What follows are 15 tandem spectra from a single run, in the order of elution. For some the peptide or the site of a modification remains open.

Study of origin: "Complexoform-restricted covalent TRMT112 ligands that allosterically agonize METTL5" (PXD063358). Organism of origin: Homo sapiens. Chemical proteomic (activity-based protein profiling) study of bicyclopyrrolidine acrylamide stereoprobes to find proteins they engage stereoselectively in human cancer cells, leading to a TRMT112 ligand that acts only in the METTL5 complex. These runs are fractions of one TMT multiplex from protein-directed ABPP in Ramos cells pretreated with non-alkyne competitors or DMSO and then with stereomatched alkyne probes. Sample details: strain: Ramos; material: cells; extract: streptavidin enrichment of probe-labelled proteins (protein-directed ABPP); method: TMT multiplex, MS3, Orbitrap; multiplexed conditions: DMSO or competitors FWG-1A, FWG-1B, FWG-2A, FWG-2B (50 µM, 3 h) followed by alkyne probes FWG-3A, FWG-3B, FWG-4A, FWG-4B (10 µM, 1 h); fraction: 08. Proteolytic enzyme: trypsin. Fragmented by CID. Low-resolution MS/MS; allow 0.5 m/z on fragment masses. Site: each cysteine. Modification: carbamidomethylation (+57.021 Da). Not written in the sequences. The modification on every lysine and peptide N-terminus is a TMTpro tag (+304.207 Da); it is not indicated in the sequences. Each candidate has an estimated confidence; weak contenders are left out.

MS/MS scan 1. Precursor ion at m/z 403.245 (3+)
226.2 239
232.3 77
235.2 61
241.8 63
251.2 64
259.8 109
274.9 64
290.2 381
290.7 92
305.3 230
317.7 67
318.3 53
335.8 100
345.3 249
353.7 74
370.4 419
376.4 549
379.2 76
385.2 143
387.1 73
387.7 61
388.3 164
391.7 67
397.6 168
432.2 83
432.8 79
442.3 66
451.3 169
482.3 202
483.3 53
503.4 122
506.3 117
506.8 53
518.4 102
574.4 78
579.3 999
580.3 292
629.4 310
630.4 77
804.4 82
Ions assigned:
mz,ion
232.3,y2+ +GR
251.2,y4++ +RL
432.2,b5++
345.3,y3+ or b4-H2O++
Candidates, best first:
1. FPGTRLGR: 0.60
2. none of these: 0.40
Precursor neutral mass: 1206.713 Da

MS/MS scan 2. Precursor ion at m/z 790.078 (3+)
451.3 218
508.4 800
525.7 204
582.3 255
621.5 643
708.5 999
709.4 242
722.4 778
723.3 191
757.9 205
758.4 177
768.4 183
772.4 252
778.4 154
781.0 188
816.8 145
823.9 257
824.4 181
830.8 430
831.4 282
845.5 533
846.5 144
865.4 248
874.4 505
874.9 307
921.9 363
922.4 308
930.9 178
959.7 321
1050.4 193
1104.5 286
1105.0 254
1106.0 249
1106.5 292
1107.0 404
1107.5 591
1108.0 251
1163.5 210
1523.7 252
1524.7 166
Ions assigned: nothing assigned
Candidates, best first: not identified
Precursor neutral mass: 2367.212 Da

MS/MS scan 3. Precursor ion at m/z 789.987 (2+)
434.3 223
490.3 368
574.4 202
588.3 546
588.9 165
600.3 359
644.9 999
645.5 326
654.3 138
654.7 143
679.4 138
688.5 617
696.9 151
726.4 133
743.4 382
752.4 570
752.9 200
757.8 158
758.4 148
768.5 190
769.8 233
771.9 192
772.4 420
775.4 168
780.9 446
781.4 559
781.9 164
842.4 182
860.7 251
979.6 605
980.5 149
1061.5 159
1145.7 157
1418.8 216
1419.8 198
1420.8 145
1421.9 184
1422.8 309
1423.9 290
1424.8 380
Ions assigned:
mz,ion
600.3,y6+
1145.7,y8+ +LK
434.3,b1+ +E
979.6,b3+ +LK
588.3,b5++ +PV
644.9,b6++ +L
688.5,b7++ +S
752.4,b8++ +Q
781.4,p-H2O++
980.5,b3+ 13C
Candidates, best first:
1. ELKPVLSQG: 0.85
2. none of these: 0.15
Intensity explained: 41%
Precursor neutral mass: 1577.959 Da
Residues whose order the peaks leave open: L2-K3, P4-V5

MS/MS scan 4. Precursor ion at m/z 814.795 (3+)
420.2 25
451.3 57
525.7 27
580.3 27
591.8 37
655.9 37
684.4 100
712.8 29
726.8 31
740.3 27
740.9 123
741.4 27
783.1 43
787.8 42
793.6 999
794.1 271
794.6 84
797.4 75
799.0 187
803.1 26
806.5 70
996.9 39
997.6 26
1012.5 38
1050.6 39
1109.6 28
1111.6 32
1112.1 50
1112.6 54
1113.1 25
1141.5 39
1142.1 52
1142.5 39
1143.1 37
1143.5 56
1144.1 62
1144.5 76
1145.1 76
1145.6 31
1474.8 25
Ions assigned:
mz,ion
451.3,y1+ +K
420.2,b1+ +D
684.4,b3+ +YT
580.3,b8++
799.0,y9-H2O++
1141.5,b8-H2O+
Candidates, best first:
1. DYTSGAM[Oxidation]LTGELKK: 0.50
2. none of these: 0.50
Precursor neutral mass: 2441.363 Da

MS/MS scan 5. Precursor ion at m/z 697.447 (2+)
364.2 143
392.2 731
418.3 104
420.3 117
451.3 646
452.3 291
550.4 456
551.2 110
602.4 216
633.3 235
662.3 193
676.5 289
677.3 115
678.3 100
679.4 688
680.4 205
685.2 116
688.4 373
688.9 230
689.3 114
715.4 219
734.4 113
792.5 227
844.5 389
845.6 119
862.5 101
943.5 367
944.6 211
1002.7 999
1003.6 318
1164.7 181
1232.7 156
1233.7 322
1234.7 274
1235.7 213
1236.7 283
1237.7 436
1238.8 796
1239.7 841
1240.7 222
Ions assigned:
mz,ion
451.3,y1+ +K
550.4,y2+ +V
679.4,y3+ +E
792.5,y4+ +L
1002.7,y6+ +PL
392.2,b1+ +S
602.4,b3+ +PL
715.4,b4+ +L
844.5,b5+ +E
943.5,b6+ +V
662.3,y3-NH3+
364.2,a1+
688.4,p-H2O++
551.2,y2+ 13C
680.4,y3+ 13C
845.6,b5+ 13C
944.6,b6+ 13C
1003.6,y6+ 13C
Candidates, best first:
1. SPLLEVK: 0.80
2. none of these: 0.20
Precursor neutral mass: 1392.879 Da

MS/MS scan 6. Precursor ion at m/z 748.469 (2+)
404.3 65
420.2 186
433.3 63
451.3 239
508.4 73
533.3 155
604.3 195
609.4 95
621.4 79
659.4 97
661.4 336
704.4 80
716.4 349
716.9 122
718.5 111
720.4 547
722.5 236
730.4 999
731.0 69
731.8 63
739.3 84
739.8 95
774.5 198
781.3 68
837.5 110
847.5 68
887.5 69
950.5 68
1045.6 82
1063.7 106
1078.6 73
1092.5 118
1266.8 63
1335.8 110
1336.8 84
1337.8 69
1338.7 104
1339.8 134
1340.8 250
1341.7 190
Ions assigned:
mz,ion
451.3,y1+ +K
508.4,y2+ +G
609.4,y3+ +T
722.5,y4+ +I
837.5,y5+ +D
950.5,y6+ +I
1063.7,y7+ +L
659.4,b3+ +QLI
774.5,b4+ +D
887.5,b5+ +I
1045.6,b7+ +TG
704.4,y4-H2O+
739.3,p-H2O++
Candidates, best first:
1. QLIDITGK: 0.98
Intensity explained: 24%
Precursor neutral mass: 1494.923 Da
Residues whose order the peaks leave open: none

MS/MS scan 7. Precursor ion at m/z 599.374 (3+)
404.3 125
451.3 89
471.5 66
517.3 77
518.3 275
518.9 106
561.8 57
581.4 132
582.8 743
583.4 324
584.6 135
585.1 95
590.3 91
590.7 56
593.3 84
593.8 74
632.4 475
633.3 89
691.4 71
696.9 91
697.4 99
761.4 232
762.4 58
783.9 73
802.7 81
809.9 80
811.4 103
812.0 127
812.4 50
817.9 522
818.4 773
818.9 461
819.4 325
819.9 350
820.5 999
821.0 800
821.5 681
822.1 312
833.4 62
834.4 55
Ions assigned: nothing assigned
Candidates, best first: no reliable match
Precursor neutral mass: 1795.100 Da

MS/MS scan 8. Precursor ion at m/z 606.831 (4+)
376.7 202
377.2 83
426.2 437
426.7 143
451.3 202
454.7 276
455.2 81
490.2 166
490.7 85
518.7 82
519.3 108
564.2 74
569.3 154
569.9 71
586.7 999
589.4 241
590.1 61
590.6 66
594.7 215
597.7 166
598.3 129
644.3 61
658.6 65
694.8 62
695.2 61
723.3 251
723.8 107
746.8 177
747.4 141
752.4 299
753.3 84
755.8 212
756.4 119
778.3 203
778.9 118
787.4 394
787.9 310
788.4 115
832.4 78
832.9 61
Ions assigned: nothing assigned
Candidates, best first: unknown
Precursor neutral mass: 2423.295 Da

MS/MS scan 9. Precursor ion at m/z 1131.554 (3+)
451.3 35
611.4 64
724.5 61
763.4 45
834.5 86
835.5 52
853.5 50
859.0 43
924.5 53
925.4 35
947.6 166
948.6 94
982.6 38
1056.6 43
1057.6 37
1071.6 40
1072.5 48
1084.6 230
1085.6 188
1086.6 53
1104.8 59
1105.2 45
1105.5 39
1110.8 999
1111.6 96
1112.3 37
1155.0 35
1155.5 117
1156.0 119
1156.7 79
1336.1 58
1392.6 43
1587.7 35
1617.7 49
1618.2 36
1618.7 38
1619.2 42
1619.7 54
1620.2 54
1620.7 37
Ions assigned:
mz,ion
451.3,y1+ +K
611.4,y2+ +C
724.5,y3+ +L
853.5,y4+ +E
924.5,y5+ +A
1071.6,y6+ +F
1155.5,y17++
763.4,b5+
834.5,b6+ +A
947.6,b7+ +I
1084.6,b8+ +H
1056.6,a8+
925.4,y5+ 13C
948.6,b7+ 13C
1085.6,b8+ 13C
Candidates, best first:
1. TSAAQAIHPGCGFLSENM[Oxidation]EFAELCK: 0.90
Intensity explained: 37%
Precursor neutral mass: 3391.640 Da
Residues whose order the peaks leave open: T1-Q5, P9-E19

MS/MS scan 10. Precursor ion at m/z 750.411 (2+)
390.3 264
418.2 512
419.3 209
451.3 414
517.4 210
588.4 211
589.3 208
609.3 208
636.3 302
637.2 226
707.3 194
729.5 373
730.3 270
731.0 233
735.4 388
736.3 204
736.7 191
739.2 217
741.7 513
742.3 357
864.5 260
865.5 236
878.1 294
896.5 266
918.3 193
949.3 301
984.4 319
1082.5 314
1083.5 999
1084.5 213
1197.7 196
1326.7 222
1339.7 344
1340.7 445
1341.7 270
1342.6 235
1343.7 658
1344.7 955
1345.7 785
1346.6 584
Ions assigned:
mz,ion
451.3,y3+ +FER
636.3,y5+ +NA
1082.5,y9+
418.2,b1+ +I
517.4,b2+ +V
588.4,b3+ +A
735.4,b4+ +F
864.5,b5+ +E
390.3,a1+
707.3,a4+
741.7,p-H2O++
736.3,b4+ 13C
Candidates, best first:
1. IVAFENAFER: 0.70
2. none of these: 0.30
Precursor neutral mass: 1498.807 Da

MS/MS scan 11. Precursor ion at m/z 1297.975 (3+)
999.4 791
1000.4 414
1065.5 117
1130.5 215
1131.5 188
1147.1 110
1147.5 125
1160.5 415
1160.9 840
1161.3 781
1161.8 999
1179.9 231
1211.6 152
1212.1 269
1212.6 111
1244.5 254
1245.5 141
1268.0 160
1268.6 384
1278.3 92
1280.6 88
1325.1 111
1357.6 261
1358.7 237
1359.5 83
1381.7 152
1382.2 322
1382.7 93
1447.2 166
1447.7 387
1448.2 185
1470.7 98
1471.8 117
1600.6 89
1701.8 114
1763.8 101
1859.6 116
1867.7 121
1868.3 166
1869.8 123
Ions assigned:
mz,ion
999.4,y8+
1130.5,y9+ +M
1244.5,y10+ +N
1357.6,y11+ +L
1470.7,y12+ +I
1701.8,y25++
1065.5,b13++
1147.5,b14++ +Y
1212.1,b15++ +E
1268.6,b16++ +I
1325.1,b17++ +L
1382.2,b18++ +N
1447.7,b19++ +M
1859.6,b26++
1000.4,y8+ 13C
1131.5,y9+ 13C
1245.5,y10+ 13C
1358.7,y11+ 13C
Candidates, best first:
1. ADNNFNKEQQNAFYEILNMPNLNEEQR: 0.90
Intensity explained: 46%
Precursor neutral mass: 3890.903 Da
Residues whose order the peaks leave open: A1-D2, N3-F13, P20-Q26

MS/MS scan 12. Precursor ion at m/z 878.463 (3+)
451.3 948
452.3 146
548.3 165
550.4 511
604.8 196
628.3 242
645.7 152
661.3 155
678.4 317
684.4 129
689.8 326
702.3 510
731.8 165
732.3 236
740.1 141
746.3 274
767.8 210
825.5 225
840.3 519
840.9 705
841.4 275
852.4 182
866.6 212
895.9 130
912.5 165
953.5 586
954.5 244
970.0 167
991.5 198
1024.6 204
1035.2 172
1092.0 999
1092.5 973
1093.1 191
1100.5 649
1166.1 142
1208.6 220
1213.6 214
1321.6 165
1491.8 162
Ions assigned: nothing assigned
Candidates, best first: unassigned
Precursor neutral mass: 2632.367 Da

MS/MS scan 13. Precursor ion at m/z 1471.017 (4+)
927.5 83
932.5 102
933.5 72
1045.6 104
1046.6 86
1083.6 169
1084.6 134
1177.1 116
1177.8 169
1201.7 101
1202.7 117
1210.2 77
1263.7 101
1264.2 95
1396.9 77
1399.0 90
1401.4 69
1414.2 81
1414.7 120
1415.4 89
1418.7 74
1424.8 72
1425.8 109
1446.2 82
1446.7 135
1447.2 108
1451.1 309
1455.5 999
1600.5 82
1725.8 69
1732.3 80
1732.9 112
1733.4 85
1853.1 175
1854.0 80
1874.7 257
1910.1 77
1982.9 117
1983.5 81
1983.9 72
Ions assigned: nothing assigned
Candidates, best first: unidentified
Precursor neutral mass: 5880.039 Da

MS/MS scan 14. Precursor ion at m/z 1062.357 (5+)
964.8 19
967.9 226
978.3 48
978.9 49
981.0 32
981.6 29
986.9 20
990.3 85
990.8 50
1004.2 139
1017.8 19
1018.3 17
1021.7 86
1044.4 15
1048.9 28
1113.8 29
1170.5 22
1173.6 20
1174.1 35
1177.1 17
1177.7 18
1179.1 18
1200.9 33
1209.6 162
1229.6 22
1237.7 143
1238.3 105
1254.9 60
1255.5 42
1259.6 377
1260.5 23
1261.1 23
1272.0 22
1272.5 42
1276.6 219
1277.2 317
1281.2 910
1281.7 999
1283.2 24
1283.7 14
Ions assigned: nothing assigned
Candidates, best first: unknown
Precursor neutral mass: 5306.749 Da

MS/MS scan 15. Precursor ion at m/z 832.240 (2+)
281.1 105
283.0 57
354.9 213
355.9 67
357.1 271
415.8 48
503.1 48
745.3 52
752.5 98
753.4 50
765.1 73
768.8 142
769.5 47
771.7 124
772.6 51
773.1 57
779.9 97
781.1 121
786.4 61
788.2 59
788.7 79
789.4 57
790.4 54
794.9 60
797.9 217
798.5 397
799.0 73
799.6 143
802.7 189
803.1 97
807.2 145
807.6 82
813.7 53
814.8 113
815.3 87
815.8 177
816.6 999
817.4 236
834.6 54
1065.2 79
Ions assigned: nothing assigned
Candidates, best first: unknown
Precursor neutral mass: 1662.465 Da